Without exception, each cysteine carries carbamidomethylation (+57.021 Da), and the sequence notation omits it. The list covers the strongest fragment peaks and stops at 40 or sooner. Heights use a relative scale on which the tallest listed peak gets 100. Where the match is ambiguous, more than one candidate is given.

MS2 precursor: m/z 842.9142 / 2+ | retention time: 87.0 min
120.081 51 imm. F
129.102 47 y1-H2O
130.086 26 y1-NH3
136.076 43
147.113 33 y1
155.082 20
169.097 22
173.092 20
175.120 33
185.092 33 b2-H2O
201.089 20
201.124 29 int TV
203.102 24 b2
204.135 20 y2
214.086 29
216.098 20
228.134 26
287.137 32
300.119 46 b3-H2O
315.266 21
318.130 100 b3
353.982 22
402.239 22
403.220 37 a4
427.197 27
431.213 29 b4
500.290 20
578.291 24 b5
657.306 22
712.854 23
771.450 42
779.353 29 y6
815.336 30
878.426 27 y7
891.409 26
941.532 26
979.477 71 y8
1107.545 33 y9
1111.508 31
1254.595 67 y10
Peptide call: TTDIFQTVDLW(+31.99)EGK
Assignment confidence: 85%
Modifications: dioxidation on W11
Elemental formula: C75H113N17O27
Mass error: +8.7 ppm
Intensity explained: 56%
Bonds covered: 9 of 13
Observed mass: 1683.814 Da
Residues whose order the peaks leave open: D9-E12

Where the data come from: Origin (species): Mus musculus. Sample conditions: material: brain tryptic digest; dose: 100 ng peptide injected. Enzyme used for proteolysis: trypsin. Instrument = Q Exactive; fragmentation = HCD.